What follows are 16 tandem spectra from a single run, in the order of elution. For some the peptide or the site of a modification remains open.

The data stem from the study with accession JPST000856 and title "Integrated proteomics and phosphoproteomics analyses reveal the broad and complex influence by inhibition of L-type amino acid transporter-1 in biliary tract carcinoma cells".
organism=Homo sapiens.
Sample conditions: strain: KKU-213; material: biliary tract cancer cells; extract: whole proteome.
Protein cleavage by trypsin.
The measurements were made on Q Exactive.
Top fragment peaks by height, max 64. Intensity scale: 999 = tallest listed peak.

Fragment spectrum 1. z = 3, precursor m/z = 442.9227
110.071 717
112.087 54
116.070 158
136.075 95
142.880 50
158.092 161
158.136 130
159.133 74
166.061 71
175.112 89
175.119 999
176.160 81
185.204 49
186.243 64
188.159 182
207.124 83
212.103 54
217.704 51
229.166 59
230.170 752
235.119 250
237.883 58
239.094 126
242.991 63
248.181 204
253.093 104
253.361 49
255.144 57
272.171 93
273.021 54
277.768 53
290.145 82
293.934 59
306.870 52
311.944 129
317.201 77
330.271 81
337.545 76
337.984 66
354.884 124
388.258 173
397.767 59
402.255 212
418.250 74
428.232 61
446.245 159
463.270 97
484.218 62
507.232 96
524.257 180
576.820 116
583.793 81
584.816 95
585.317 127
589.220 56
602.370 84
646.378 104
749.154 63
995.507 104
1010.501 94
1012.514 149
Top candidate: [+229.1629]-SEK[+229.1629]PHDR
Estimated confidence: 65%
Other candidates: none
Peak annotations: [(110.07, "H immonium"), (112.09, "R-NH3 immonium"), (158.09, "y(1)-NH3"), (175.12, "y(1)"), (230.17, "cleaved tag"), (290.15, "y(2)"), (317.20, "b(1)"), (402.26, "b(3)++"), (418.25, "a(2)"), (428.23, "b(2)-H2O"), (446.25, "b(2)"), (507.23, "y(4)-NH3"), (524.26, "y(4)"), (576.82, "b(6)++")]

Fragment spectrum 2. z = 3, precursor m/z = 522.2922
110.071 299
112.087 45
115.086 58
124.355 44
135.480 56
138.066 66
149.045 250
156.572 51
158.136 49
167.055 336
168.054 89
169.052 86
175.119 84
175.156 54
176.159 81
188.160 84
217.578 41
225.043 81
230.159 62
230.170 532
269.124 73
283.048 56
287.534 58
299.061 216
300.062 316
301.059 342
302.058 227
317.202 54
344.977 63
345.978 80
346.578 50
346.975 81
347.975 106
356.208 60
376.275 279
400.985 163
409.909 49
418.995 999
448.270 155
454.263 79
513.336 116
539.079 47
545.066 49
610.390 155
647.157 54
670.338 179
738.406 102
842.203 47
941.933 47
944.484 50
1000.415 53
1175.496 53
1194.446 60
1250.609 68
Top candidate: [+229.1629]-SHTDERPHK[+229.1629]
Estimated confidence: 90%
Other candidates: none
Mass error: +1.6 ppm | Bonds covered: 6 of 8 | Species: Homo sapiens
Peak annotations: [(110.07, "H immonium"), (112.09, "R-NH3 immonium"), (230.17, "cleaved tag"), (317.20, "b(1)"), (376.28, "y(1)"), (448.27, "y(5)++"), (454.26, "b(2)"), (513.34, "y(2)"), (610.39, "y(3)"), (670.34, "b(4)")]

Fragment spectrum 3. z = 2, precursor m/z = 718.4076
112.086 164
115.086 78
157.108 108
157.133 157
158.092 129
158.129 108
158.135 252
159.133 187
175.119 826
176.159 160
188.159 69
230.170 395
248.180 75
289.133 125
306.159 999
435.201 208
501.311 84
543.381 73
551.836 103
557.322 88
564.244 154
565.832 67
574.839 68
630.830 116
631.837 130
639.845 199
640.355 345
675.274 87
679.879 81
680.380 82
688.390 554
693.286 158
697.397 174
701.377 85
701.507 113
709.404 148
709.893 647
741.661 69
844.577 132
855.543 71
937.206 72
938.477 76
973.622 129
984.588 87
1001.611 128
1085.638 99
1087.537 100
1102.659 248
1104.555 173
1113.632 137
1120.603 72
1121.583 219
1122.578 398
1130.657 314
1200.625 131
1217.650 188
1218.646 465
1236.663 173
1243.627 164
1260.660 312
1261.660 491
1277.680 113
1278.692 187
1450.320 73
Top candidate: [+229.1629]-K[+229.1629]REEEMR
Estimated confidence: 80%
Other candidates: none
Peak annotations: [(112.09, "R-NH3 immonium"), (157.11, "y(1)-H2O"), (158.09, "y(1)-NH3"), (175.12, "y(1)"), (230.17, "cleaved tag"), (289.13, "y(2)-NH3"), (306.16, "y(2)"), (435.20, "y(3)"), (501.31, "b(4)++"), (557.32, "b(5)-NH3++"), (564.24, "y(4)"), (565.83, "b(5)++"), (675.27, "y(5)-H2O"), (693.29, "y(5)"), (709.40, "p-H2O++"), (709.89, "p-NH3++"), (844.58, "a(3)"), (855.54, "b(3)-NH3"), (973.62, "a(4)"), (984.59, "b(4)-NH3"), (1001.61, "b(4)"), (1102.66, "a(5)"), (1113.63, "b(5)-NH3"), (1130.66, "b(5)")]

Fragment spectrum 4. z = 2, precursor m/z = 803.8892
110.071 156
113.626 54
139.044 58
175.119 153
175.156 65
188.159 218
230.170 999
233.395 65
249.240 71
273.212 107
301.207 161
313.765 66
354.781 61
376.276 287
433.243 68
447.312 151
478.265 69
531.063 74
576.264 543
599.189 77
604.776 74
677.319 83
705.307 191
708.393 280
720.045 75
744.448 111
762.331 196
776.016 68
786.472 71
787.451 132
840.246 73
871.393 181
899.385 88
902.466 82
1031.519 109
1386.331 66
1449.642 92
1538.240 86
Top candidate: [+229.1629]-AC[+57.0215]DEGHC[+57.0215]TAK[+229.1629]
Estimated confidence: 99%
Other candidates: none
Mass error: -0.4 ppm | Bonds covered: 7 of 9 | Species: Homo sapiens
Peak annotations: [(110.07, "H immonium"), (230.17, "cleaved tag"), (273.21, "a(1)"), (301.21, "b(1)"), (376.28, "y(1)"), (433.24, "a(2)"), (447.31, "y(2)"), (576.26, "b(3)"), (705.31, "b(4)"), (708.39, "y(4)"), (762.33, "b(5)"), (871.39, "a(6)"), (899.39, "b(6)"), (902.47, "y(6)"), (1031.52, "y(7)")]

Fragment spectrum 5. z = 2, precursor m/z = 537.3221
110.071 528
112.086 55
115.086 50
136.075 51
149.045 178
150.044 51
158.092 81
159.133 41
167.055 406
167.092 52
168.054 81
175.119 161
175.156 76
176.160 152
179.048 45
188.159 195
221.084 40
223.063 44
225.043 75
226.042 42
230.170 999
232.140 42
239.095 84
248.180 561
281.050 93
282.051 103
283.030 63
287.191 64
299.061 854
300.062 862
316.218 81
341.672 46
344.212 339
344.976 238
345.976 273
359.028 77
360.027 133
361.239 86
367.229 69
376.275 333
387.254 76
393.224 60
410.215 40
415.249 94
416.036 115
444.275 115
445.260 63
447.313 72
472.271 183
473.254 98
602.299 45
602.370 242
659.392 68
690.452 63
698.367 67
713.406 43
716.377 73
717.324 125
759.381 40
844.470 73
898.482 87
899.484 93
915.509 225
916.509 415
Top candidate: [+229.1629]-GGAARLSGR
Estimated confidence: 60%
Other candidates: none
Peak annotations: [(112.09, "R-NH3 immonium"), (158.09, "y(1)-NH3"), (175.12, "y(1)"), (230.17, "cleaved tag"), (232.14, "y(2)"), (287.19, "b(1)"), (316.22, "a(2)"), (344.21, "b(2)"), (387.25, "a(3)"), (415.25, "b(3)"), (659.39, "y(6)"), (713.41, "y(7)-NH3")]

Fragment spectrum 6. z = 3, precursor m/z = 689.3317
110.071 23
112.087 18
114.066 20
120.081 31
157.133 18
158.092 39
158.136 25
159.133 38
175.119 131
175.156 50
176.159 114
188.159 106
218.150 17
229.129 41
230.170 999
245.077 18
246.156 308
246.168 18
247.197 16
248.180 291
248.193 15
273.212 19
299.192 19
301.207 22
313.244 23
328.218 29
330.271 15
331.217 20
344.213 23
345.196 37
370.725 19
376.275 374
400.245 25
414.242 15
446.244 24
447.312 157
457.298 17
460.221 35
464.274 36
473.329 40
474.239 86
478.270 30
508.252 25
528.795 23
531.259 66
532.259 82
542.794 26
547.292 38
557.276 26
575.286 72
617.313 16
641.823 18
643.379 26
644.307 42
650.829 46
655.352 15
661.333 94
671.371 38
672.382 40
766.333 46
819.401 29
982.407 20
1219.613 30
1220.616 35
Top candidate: unassigned

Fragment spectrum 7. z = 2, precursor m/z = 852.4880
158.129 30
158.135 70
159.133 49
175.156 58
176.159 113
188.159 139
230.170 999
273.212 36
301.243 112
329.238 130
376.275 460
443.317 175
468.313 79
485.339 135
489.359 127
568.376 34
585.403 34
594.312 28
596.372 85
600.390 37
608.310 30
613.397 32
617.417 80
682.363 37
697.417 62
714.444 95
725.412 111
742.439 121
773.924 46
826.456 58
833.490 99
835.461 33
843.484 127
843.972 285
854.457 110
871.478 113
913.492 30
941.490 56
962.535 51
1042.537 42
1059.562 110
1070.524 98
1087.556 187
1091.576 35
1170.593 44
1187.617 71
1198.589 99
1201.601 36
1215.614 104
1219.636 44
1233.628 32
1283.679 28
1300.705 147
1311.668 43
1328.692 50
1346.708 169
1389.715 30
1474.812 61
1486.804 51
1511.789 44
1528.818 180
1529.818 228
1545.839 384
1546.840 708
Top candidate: [+229.1629]-VRQEESEQIK[+229.1629]
Estimated confidence: 99%
Other candidates: none
Mass error: -0.3 ppm | Bonds covered: 8 of 9 | Species: Homo sapiens
Peak annotations: [(230.17, "cleaved tag"), (301.24, "a(1)"), (329.24, "b(1)"), (376.28, "y(1)"), (468.31, "b(2)-NH3"), (485.34, "b(2)"), (489.36, "y(2)"), (585.40, "a(3)"), (596.37, "b(3)-NH3"), (600.39, "y(3)-NH3"), (608.31, "b(8)++"), (613.40, "b(3)"), (617.42, "y(3)"), (714.44, "a(4)"), (725.41, "b(4)-NH3"), (742.44, "b(4)"), (833.49, "y(5)"), (843.48, "p-H2O++"), (843.97, "p-NH3++"), (854.46, "b(5)-NH3"), (871.48, "b(5)"), (941.49, "b(6)-NH3"), (962.54, "y(6)"), (1059.56, "a(7)"), (1070.52, "b(7)-NH3"), (1087.56, "b(7)"), (1091.58, "y(7)"), (1187.62, "a(8)"), (1198.59, "b(8)-NH3"), (1215.61, "b(8)"), (1219.64, "y(8)"), (1300.71, "a(9)"), (1311.67, "b(9)-NH3"), (1328.69, "b(9)")]

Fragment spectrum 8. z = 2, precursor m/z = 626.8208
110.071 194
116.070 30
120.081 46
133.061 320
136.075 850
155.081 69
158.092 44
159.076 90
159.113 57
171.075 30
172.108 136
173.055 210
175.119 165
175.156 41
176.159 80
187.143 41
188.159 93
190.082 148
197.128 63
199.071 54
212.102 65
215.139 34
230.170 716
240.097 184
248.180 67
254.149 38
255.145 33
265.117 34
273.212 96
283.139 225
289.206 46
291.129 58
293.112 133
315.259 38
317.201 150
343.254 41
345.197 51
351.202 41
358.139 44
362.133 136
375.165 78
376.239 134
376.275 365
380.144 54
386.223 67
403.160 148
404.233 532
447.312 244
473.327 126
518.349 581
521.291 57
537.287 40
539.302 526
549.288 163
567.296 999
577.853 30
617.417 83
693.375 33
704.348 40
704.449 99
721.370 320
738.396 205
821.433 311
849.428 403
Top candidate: no confident match

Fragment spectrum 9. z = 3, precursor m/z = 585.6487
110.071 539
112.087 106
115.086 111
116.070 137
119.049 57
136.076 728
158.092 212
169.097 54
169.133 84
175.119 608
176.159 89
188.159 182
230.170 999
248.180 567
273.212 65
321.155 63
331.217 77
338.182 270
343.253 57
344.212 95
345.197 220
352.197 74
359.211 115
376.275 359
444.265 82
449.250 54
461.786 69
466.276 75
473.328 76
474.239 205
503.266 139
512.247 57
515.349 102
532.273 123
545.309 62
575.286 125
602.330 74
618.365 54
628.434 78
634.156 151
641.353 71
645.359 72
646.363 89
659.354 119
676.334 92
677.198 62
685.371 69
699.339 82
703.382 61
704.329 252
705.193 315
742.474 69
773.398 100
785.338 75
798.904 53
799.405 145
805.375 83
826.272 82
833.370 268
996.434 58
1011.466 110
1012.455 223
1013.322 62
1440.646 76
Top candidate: unassigned

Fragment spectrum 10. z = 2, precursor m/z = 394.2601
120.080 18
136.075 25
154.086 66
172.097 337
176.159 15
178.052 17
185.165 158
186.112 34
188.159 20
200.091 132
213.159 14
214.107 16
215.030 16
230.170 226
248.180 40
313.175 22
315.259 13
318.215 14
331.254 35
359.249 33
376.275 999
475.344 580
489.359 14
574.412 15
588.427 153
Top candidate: unknown

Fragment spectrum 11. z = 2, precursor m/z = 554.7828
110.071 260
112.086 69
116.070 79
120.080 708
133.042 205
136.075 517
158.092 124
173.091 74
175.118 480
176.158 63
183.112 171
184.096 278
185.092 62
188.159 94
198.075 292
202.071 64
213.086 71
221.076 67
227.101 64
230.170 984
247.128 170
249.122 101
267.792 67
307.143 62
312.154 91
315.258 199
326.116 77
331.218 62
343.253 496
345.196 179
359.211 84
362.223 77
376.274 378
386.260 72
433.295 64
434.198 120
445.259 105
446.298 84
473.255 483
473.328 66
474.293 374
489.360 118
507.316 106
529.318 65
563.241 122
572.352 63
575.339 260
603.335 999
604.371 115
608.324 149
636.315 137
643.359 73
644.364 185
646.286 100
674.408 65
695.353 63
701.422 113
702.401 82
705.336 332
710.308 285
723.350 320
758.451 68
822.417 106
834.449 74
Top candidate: unassigned

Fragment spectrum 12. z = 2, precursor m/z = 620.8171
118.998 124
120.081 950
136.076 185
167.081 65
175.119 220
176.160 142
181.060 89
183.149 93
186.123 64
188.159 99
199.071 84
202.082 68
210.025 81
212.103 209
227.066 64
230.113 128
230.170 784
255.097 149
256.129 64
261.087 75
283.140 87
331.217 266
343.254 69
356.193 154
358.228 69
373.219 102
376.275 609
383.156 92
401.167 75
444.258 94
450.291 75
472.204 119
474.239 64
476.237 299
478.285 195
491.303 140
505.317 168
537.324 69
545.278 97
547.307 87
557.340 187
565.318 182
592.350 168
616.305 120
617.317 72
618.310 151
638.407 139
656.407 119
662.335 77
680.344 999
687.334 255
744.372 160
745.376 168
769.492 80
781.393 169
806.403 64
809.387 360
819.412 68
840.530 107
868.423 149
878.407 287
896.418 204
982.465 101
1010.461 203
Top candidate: [+229.1629]-TFSDESNVL
Estimated confidence: 85%
Other candidates: none
Mass error: +0.9 ppm | Bonds covered: 7 of 8 | Species: Homo sapiens
Peak annotations: [(120.08, "F immonium"), (230.17, "cleaved tag"), (331.22, "b(1)"), (450.29, "a(2)"), (478.29, "b(2)"), (537.32, "a(3)"), (547.31, "b(3)-H2O"), (565.32, "b(3)"), (662.34, "b(4)-H2O"), (680.34, "b(4)"), (781.39, "a(5)"), (809.39, "b(5)"), (868.42, "a(6)"), (878.41, "b(6)-H2O"), (896.42, "b(6)"), (982.47, "a(7)"), (1010.46, "b(7)")]

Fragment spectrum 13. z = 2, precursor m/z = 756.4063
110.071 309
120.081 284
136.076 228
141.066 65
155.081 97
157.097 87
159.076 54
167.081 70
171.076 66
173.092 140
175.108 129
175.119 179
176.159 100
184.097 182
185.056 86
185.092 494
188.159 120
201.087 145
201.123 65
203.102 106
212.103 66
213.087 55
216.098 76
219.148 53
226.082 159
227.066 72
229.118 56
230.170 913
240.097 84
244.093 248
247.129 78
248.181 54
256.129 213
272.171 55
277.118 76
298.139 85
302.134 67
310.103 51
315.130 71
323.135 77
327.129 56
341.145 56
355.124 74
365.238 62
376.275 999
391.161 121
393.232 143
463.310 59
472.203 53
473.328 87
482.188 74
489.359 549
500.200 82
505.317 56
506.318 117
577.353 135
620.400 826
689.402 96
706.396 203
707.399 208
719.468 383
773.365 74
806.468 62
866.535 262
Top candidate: no peptide assigned

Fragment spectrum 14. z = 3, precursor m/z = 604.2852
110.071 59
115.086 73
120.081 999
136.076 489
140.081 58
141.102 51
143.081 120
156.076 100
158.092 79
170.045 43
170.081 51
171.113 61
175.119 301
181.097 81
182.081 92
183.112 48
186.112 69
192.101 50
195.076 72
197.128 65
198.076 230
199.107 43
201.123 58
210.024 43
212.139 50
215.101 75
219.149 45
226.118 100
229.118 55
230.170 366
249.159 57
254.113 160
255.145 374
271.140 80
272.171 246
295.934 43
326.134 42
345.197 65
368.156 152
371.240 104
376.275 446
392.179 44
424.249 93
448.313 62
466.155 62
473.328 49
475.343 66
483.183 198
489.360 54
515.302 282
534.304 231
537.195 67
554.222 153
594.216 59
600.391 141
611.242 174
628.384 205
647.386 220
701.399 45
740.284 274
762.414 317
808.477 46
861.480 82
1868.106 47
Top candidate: no confident match

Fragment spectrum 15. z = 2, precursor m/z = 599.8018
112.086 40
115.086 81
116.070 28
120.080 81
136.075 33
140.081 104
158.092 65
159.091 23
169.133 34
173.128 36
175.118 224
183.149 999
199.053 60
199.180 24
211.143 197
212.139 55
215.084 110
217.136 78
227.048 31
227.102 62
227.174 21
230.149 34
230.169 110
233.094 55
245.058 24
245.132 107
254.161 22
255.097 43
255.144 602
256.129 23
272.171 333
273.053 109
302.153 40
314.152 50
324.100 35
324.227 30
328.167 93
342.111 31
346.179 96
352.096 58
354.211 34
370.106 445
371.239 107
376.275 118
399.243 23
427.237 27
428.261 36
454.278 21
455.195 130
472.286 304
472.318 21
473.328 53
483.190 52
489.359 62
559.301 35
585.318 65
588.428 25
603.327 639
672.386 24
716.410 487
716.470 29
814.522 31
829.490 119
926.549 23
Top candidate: unassigned

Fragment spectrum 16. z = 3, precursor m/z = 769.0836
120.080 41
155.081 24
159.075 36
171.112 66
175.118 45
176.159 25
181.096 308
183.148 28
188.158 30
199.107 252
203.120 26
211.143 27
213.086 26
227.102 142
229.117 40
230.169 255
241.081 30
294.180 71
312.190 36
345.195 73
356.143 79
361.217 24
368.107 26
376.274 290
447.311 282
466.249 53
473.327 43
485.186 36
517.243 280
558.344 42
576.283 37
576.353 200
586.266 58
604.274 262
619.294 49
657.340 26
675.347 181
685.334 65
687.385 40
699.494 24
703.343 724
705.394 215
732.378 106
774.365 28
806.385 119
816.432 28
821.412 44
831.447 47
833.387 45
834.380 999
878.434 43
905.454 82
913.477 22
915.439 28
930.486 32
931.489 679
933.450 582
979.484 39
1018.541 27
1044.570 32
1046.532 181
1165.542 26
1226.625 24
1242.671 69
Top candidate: no reliable match